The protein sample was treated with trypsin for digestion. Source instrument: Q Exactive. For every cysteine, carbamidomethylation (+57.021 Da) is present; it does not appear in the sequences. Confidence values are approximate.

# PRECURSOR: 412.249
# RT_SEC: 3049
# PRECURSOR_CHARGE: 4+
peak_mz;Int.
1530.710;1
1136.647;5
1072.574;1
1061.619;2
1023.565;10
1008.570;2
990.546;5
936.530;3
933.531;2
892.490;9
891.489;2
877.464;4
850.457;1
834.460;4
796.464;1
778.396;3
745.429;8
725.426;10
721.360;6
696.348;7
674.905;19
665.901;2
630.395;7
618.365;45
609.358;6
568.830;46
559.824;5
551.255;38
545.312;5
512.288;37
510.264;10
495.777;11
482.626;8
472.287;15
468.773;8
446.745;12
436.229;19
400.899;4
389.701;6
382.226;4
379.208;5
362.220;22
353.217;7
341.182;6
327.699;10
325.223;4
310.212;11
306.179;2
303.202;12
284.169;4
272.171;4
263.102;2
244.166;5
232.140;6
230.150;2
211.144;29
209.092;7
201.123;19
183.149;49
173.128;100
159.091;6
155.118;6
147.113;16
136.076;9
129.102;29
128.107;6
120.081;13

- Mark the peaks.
  y1 (147.11); y3 (303.20); y9 (936.53); y9^2 (468.77); y10 (1023.57); y10^2 (512.29); y11 (1136.65); y11^2 (568.83); y12^2 (618.37); y13^2 (674.91); y14^3 (482.63); y14^4 (362.22); b2 (201.12); y1-H2O (129.10); y12-H2O^2 (609.36); y13-H2O^2 (665.90); a2 (173.13); internal PL-CO (183.15); internal PL (211.14); internal VPL (310.21)

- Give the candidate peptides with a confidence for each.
  TVPLVLSTARPAHGVK (very high)